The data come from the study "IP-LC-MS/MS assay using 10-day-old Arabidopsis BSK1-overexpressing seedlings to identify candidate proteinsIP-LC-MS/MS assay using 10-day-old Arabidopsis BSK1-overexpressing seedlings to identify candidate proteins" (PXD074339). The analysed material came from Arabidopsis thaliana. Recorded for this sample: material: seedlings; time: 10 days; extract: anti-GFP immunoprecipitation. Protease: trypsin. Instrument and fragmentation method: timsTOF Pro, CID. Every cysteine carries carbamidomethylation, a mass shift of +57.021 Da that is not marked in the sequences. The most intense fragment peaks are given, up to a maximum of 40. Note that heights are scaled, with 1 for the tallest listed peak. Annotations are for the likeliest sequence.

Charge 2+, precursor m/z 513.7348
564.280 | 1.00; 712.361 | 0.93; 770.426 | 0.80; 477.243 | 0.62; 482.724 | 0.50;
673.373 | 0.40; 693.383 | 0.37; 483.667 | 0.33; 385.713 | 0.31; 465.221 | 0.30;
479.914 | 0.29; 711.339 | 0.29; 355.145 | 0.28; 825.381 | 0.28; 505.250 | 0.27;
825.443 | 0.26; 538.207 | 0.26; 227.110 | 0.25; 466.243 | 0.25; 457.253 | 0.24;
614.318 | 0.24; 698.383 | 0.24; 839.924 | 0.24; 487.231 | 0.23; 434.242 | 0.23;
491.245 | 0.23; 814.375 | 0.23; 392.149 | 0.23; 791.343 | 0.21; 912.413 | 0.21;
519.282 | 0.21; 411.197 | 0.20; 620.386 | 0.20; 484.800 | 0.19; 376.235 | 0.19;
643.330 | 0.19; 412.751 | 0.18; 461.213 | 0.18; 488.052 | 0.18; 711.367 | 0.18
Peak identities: 477.243 is y5 | 711.339 is y7 | 825.381 is y8 | 912.413 is y9
Best hit: NSNFSSGASR
Conf.: high
Other contenders: none in contention
Molecular formula: C40H63N15O17 | Calculated mass: 1025.4526 Da | Precursor mass error: +2.3 ppm | Cleavages seen: 4 of 9 | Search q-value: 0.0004 | Order not fixed by the main ion series: F4-S5, S6-R10